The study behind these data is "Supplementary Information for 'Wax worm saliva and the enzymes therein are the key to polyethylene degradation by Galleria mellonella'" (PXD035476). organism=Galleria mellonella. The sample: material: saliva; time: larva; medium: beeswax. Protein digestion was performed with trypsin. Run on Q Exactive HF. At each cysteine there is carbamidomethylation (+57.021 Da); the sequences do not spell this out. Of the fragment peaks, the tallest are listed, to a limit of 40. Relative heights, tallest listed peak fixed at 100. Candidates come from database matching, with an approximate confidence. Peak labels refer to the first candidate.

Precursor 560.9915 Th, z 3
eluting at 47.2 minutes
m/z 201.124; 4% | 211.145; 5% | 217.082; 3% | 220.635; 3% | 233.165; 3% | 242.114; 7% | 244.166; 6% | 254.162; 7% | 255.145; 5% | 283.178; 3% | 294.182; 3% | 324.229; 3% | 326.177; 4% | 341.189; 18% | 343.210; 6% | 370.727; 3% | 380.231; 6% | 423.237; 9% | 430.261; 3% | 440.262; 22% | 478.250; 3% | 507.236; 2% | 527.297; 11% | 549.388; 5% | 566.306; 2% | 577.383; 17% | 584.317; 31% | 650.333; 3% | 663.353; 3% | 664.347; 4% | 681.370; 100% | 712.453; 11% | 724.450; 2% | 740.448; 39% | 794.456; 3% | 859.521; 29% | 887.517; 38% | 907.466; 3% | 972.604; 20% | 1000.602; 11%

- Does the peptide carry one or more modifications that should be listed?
  No modification to report.

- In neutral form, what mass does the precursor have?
  Subtract 1.00728 from the m/z and multiply the result by 3: 1679.953 Da.

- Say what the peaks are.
  343.210 -> y3 +PAR, 440.262 -> y4 +P, 220.635 -> y4++, 527.297 -> y5 +S, 584.317 -> y6 +G, 681.370 -> y7 +P, 341.189 -> y7++, 794.456 -> y8 +L, 254.162 -> b2 +PR, 577.383 -> b5 +PLL, 740.448 -> b6 +Y, 370.727 -> b6++, 887.517 -> b7 +F, 1000.602 -> b8 +L, 423.237 -> y4-NH3, 255.145 -> y5-H2O++, 566.306 -> y6-H2O, 663.353 -> y7-H2O, 664.347 -> y7-NH3, 549.388 -> a5, 712.453 -> a6, 859.521 -> a7, 972.604 -> a8, 211.145 -> PL internal, 242.114 -> PGS internal, 324.229 -> PLL internal

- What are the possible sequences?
  PRPLLYFLPGSPPAR
Certainty: high
Also possible: -

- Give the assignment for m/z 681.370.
  The peak at m/z 681.370 comes from y7, that is, the last 7 residues (PGSPPAR), charge 1+.

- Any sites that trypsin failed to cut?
  None present.